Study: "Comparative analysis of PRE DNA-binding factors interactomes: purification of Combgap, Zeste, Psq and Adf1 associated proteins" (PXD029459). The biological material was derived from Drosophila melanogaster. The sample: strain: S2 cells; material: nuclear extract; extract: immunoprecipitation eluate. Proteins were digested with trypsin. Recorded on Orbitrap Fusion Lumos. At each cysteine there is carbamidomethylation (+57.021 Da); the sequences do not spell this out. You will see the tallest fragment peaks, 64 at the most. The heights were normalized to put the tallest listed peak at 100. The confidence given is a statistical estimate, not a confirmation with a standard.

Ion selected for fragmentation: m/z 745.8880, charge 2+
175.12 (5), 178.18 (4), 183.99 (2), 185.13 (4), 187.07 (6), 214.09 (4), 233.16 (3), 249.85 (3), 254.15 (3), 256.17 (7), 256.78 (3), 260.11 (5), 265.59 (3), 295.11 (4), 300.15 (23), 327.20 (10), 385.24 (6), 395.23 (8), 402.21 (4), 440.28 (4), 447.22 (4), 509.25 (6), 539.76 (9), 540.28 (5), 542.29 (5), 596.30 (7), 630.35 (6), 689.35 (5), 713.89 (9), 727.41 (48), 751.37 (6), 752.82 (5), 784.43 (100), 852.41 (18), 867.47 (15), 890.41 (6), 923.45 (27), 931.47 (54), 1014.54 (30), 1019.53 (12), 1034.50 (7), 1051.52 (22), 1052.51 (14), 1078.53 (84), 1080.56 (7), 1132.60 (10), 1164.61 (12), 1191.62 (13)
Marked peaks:
- 175.12: y1
- 187.07: b2
- 295.11: int. FM[Oxidation]
- 300.15: b3
- 395.23: b4-H2O
- 539.76: y10++
- 542.29: b5-H2O
- 596.30: y11++
- 630.35: y6
- 689.35: b6-H2O
- 713.89: prec-CH4SO++
- 727.41: y7
- 784.43: y8
- 867.47: y9-CH4SO
- 931.47: y9
- 1078.53: y10
- 1191.62: y11
First choice: EGIIFM[Oxidation]GPPSSAIR
Reliability: high
Chemical formula: C66H107N17O20S | Monoisotopic mass: 1489.7599 Da | Precursor mass error: +1.0 ppm | Matched intensity: 61% | Bond coverage: 8 of 13 | Protein: GM14617p (Mccc1, Q9V9T5) | Protein's organism: Drosophila melanogaster | Precursor neutral mass: 1489.761 Da